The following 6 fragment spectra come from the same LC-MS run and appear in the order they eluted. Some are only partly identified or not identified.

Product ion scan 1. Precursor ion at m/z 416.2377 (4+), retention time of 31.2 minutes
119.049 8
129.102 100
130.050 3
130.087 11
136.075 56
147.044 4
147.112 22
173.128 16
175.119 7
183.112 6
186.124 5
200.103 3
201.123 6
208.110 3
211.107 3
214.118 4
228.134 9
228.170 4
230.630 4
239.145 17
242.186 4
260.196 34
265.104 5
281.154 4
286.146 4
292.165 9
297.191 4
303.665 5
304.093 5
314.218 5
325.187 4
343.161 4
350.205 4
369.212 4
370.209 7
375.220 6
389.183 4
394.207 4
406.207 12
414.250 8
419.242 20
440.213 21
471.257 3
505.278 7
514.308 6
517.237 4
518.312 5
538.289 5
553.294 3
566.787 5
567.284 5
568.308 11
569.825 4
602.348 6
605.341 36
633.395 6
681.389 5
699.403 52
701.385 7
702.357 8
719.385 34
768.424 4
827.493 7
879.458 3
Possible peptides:
1. YKNVETVKPGGLDLK selected as M+1, probability 99%
Cleavages seen: 10 of 14
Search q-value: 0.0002
Fragment assignments: [(129.102, "y(1)-H2O"), (130.087, "y(1)-NH3"), (136.075, "imm Y"), (147.112, "y(1)"), (173.128, "internal TV-CO"), (183.112, "internal TV-H2O"), (186.124, "internal NV-CO"), (201.123, "internal TV"), (214.118, "internal NV"), (228.134, "internal GGL"), (228.170, "internal VK"), (242.186, "y(2)-H2O"), (260.196, "y(2)"), (292.165, "b(2)"), (325.187, "internal PGGL"), (343.161, "internal NVE"), (350.205, "y(7)++"), (375.220, "y(3)"), (389.183, "b(3)-NH3"), (406.207, "b(3)"), (414.250, "y(8)++"), (419.242, "y(12)+++"), (440.213, "internal PGGLD"), (471.257, "internal KNVE"), (505.278, "b(4)"), (514.308, "y(10)++"), (553.294, "internal PGGLDL"), (569.825, "y(11)-H2O++"), (602.348, "y(6)"), (681.389, "y(7)-H2O"), (699.403, "y(7)"), (827.493, "y(8)")]

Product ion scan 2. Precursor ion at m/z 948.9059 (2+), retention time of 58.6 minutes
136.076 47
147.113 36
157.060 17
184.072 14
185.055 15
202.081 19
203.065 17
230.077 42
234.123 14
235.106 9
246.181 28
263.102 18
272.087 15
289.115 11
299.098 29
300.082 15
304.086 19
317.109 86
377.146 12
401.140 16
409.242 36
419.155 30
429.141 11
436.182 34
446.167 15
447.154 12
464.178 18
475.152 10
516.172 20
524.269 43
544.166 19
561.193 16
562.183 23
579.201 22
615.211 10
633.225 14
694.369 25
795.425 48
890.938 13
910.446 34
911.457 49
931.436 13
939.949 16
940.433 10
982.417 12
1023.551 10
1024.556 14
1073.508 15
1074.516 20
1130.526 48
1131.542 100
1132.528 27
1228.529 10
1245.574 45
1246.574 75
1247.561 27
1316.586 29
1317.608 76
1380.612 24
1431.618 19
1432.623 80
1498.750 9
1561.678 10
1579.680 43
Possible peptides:
1. SNN(+0.98)FDADGYDTGIDYVK selected as M+2, probability 45%
2. SN(+0.98)NFDADGYDTGIDYVK selected as M+2, probability 45%
Fragment assignments for the first candidate: [(136.076, "imm Y"), (147.113, "y(1)"), (184.072, "b(2)-H2O"), (185.055, "b(2)-NH3"), (202.081, "b(2)"), (230.077, "internal NN(+0.98)"), (235.106, "internal N(+0.98)F-CO"), (246.181, "y(2)"), (263.102, "internal N(+0.98)F"), (289.115, "a(3)"), (299.098, "b(3)-H2O"), (300.082, "b(3)-NH3"), (317.109, "b(3)"), (377.146, "internal NN(+0.98)F"), (409.242, "y(3)"), (436.182, "a(4)"), (446.167, "b(4)-H2O"), (447.154, "b(4)-NH3"), (464.178, "b(4)"), (524.269, "y(4)"), (561.193, "b(5)-H2O"), (562.183, "b(5)-NH3"), (579.201, "b(5)"), (633.225, "b(6)-NH3"), (694.369, "y(6)"), (795.425, "y(7)"), (910.446, "y(8)"), (911.457, "y(8) isotope"), (1073.508, "y(9)"), (1074.516, "y(9) isotope"), (1130.526, "y(10)"), (1228.529, "y(11)-NH3"), (1245.574, "y(11)"), (1246.574, "y(11) isotope"), (1316.586, "y(12)"), (1431.618, "y(13)"), (1432.623, "y(13) isotope"), (1561.678, "y(14)-NH3")]

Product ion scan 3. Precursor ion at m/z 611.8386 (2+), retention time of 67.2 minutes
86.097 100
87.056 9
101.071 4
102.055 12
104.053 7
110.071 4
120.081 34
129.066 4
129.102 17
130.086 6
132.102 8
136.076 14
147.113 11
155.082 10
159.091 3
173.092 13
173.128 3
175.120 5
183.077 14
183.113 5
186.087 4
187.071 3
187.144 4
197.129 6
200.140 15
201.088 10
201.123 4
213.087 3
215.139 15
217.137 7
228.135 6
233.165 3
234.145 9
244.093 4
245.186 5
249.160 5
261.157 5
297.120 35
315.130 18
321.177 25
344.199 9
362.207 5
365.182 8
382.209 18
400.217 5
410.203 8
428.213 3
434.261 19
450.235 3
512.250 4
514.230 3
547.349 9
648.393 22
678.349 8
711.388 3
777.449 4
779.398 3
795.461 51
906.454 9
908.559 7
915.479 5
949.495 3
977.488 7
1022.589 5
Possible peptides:
1. KVYTDAIDALL selected as M+1, probability 45%
Fragment assignments: [(86.097, "imm L/I"), (132.102, "y(1)"), (136.076, "imm Y"), (245.186, "y(2)"), (678.349, "b(6)"), (906.454, "b(8)"), (949.495, "a(9)"), (977.488, "b(9)")]

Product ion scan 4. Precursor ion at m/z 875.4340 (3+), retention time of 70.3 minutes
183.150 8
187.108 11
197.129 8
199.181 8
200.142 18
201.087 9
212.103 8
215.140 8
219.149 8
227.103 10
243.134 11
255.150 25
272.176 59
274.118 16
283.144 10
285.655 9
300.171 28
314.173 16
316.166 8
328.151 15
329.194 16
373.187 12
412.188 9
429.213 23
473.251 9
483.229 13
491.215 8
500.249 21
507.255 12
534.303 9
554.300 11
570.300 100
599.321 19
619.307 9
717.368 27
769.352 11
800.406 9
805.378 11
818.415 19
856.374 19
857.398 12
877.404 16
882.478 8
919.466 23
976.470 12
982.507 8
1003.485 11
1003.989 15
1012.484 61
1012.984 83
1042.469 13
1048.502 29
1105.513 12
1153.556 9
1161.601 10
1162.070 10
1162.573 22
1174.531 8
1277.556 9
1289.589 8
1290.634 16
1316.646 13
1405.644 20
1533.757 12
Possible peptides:
1. WLEAVPETYKN(+0.98)EIETTFPGSPGR selected as M+2, probability 90%
Cleavages seen: 15 of 22
Fragment assignments: [(197.129, "internal VP"), (201.087, "internal EA"), (215.140, "internal LE-CO"), (227.103, "internal PE"), (243.134, "internal LE"), (272.176, "a(2)"), (285.655, "y(6)++"), (300.171, "b(2)"), (314.173, "internal LEA"), (328.151, "internal PET"), (329.194, "y(3)"), (429.213, "b(3)"), (473.251, "y(5)"), (491.215, "internal PETY"), (500.249, "b(4)"), (570.300, "y(6)"), (599.321, "b(5)"), (619.307, "internal PETYK"), (717.368, "y(7)"), (800.406, "y(8)-H2O"), (818.415, "y(8)"), (919.466, "y(9)"), (1003.485, "y(18)-H2O++"), (1003.989, "y(18)-H2O++ isotope"), (1012.484, "y(18)++"), (1012.984, "y(18)++ isotope"), (1048.502, "y(10)"), (1153.556, "y(21)-NH3++"), (1161.601, "y(11)"), (1162.070, "y(21)++"), (1162.573, "y(21)++ isotope"), (1290.634, "y(12)"), (1405.644, "y(13)"), (1533.757, "y(14)")]

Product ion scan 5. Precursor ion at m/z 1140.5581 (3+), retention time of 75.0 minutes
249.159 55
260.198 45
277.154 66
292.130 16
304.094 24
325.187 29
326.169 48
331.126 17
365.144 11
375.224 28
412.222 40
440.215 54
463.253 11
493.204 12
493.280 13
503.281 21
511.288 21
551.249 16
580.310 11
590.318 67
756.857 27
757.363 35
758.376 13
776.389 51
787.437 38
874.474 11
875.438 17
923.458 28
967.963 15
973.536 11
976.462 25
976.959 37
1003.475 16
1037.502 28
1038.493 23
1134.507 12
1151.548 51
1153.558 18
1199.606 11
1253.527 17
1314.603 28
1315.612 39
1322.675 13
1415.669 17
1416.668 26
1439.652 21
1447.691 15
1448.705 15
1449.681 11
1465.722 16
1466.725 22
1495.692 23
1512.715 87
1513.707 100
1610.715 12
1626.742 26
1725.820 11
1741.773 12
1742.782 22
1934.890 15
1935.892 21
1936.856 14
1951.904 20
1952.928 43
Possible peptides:
1. LYVSPNISVSNYQPLDNPTYNNFWSQDIK selected as M+3, probability 98%
Cleavages seen: 19 of 28
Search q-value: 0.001
Fragment assignments: [(249.159, "a(2)"), (260.198, "y(2)"), (277.154, "b(2)"), (292.130, "internal YQ"), (325.187, "internal PNI"), (326.169, "internal PLD"), (331.126, "internal SQD"), (365.144, "internal SNY"), (375.224, "y(3)"), (440.215, "internal PLDN"), (463.253, "b(4)"), (493.204, "internal SNYQ"), (503.281, "y(4)"), (511.288, "internal PNISV"), (590.318, "y(5)"), (756.857, "y(12)++"), (757.363, "y(12)++ isotope"), (758.376, "y(6)-H2O"), (776.389, "y(6)"), (787.437, "b(7)"), (874.474, "b(8)"), (923.458, "y(7)"), (967.963, "y(16)-NH3++"), (973.536, "b(9)"), (976.462, "y(16)++"), (976.959, "y(16)++ isotope"), (1037.502, "y(8)"), (1134.507, "y(9)-NH3"), (1151.548, "y(9)"), (1314.603, "y(10)"), (1315.612, "y(22)++"), (1415.669, "y(11)"), (1416.668, "y(11) isotope"), (1448.705, "b(13)-NH3"), (1465.722, "b(13)"), (1466.725, "b(13) isotope"), (1495.692, "y(12)-NH3"), (1512.715, "y(12)"), (1513.707, "y(12) isotope"), (1626.742, "y(13)"), (1741.773, "y(14)"), (1742.782, "y(14) isotope"), (1934.890, "y(16)-NH3"), (1935.892, "y(16)-NH3 isotope"), (1951.904, "y(16)")]

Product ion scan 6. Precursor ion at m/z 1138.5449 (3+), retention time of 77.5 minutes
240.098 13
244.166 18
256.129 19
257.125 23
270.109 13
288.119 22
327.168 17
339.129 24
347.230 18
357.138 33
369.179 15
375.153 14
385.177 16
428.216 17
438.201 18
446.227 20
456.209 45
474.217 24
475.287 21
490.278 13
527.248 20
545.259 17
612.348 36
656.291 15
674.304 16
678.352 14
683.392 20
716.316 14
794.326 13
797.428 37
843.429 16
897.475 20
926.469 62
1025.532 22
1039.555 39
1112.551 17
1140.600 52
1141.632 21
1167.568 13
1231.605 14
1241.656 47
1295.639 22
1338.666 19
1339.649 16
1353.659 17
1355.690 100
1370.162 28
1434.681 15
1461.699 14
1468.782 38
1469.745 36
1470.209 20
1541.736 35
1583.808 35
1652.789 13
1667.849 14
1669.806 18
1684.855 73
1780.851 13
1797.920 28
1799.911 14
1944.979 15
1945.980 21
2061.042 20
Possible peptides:
1. AESSVAEM(+15.99)QQ(+0.98)QFDFITDINTTIENAHQSIK selected as M+1, probability 25%
2. AESSVAEM(+15.99)QQQ(+0.98)FDFITDINTTIENAHQSIK selected as M+1, probability 20%
3. AESSVAEM(+15.99)QQQFDFITDINTTIENAHQSIK selected as M+2, probability 20%
4. AESSVAEM(+15.99)Q(+0.98)QQFDFITDINTTIENAHQSIK selected as M+1, probability 20%
The 1 Da shift has two readings: isotope or deamidation.
Fragment assignments for the first candidate: [(270.109, "b(3)-H2O"), (288.119, "b(3)"), (347.230, "y(3)"), (357.138, "b(4)-H2O"), (375.153, "b(4)"), (428.216, "internal IENA"), (446.227, "a(5)"), (456.209, "b(5)-H2O"), (474.217, "b(5)"), (475.287, "y(4)"), (527.248, "b(6)-H2O"), (545.259, "b(6)"), (612.348, "y(5)"), (656.291, "b(7)-H2O"), (674.304, "b(7)"), (678.352, "y(12)++"), (683.392, "y(6)"), (797.428, "y(7)"), (926.469, "y(8)"), (1039.555, "y(9)"), (1140.600, "y(10)"), (1241.656, "y(11)"), (1338.666, "y(12)-NH3"), (1355.690, "y(12)"), (1370.162, "y(23)++"), (1434.681, "y(24)++"), (1461.699, "y(25)-NH3++"), (1468.782, "y(13)"), (1470.209, "y(25)++"), (1583.808, "y(14)"), (1667.849, "y(15)-NH3"), (1684.855, "y(15)"), (1797.920, "y(16)"), (1944.979, "y(17)"), (1945.980, "y(17) isotope")]

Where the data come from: Organism(s): Maribacter sp. MAR_2009_72. Experimental condition: strain: MAR_2009_72 (DSM 29384); material: cells; medium: HaHa_100V with 0.3 g/L casamino acids; treatment: galactose; dose: 2 g/L; time: harvest at OD600 0.25. The peptides result from digestion with trypsin. Peptides were fragmented with HCD and the spectra were recorded on Q Exactive HF.